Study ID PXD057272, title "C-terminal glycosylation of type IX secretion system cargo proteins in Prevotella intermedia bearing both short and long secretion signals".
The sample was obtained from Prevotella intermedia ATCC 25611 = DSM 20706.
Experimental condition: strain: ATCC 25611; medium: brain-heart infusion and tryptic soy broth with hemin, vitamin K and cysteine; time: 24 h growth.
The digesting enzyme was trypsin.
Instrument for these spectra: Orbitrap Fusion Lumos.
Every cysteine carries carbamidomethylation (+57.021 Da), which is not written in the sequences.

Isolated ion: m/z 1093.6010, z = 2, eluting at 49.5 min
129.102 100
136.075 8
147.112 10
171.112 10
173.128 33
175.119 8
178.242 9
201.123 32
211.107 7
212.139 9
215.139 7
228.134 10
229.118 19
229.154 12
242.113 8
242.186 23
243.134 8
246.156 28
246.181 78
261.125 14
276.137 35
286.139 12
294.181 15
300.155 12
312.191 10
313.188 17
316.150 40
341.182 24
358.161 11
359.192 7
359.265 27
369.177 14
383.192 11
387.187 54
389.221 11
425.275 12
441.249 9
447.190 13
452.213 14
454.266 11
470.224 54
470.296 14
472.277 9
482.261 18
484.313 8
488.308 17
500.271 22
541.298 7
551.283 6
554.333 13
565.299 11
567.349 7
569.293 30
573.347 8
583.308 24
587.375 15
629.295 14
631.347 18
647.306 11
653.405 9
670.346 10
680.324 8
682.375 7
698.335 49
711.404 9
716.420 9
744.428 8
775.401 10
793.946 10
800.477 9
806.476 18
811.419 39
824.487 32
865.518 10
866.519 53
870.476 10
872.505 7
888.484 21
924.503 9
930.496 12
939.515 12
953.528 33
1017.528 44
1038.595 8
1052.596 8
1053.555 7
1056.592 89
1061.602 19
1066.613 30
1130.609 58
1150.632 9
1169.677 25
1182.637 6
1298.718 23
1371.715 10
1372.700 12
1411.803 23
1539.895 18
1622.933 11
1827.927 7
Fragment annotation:
246.181: y2 +KV
359.265: y3 +I
488.308: y4 +E
587.375: y5 +V
716.420: y6 +E
872.505: y8 +GV
1056.592: y10 +PS
1169.677: y11 +L
1298.718: y12 +E
1411.803: y13 +L
1539.895: y14 +K
201.123: b2 +TV
316.150: b3 +D
387.187: b4 +A
500.271: b5 +L
647.306: b6 +M(ox)
775.401: b7 +K
888.484: b8 +L
1017.528: b9 +E
1130.609: b10 +L
1371.715: b13 +PSG
1827.927: b17
229.154: y2-NH3
470.296: y4-H2O
1622.933: y15-CH4SO
369.177: b4-H2O
482.261: b5-H2O
583.308: b6-CH4SO
629.295: b6-H2O
711.404: b7-CH4SO
824.487: b8-CH4SO
870.476: b8-H2O
953.528: b9-CH4SO
1066.613: b10-CH4SO
173.128: a2
359.192: a4
472.277: a5
1061.602: precursor-CH4SO^2
211.107: internal-VE-H2O
215.139: internal-LE-CO
229.118: internal-VE
242.113: internal-PSG
242.186: internal-KL
243.134: internal-LE
261.125: internal-LM(ox)
276.137: internal-M(ox)K
286.139: internal-VDA
300.155: internal-DAL
341.182: internal-PSGV
358.161: internal-EVE
389.221: internal-LM(ox)K
447.190: internal-DALM(ox)
470.224: internal-PSGVE
484.313: internal-KLEL
569.293: internal-PSGVEV
ID: TVDALM(ox)KLELPSGVEVEIKV - firm, 99%
Elemental formula: C97H168N22O32S | Calculated monoisotopic mass: 2185.1916 Da | Mass error: -1.9 ppm | Cleavages seen: 16 of 19 | Precursor neutral mass: 2185.187 Da